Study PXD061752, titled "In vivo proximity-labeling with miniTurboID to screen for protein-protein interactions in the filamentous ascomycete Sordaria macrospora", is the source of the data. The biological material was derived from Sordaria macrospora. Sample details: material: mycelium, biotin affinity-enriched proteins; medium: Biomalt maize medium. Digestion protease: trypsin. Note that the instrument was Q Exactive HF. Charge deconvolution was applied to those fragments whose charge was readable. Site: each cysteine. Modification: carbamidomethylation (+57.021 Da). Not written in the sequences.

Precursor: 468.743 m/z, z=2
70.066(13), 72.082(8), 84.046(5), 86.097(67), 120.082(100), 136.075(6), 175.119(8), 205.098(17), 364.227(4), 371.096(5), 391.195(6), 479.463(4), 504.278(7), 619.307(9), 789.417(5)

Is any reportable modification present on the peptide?
None to report.

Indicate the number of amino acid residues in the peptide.
The peptide has 8 residues.

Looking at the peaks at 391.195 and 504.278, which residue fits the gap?
Taking the difference yields 113.083, in agreement with leucine or isoleucine (L/I), residue mass 113.084.

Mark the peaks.
175.119	y1+ +R
391.195	y3+ +SE
504.278	y4+ +L
619.307	y5+ +D
789.417	y7+ +GL
205.098	b2+ +FG
84.046	imm(E-H2O)
86.097	imm(L/I)
120.082	imm(F)

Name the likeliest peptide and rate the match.
FGLDLSER - 99%

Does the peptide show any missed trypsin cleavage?
No, none.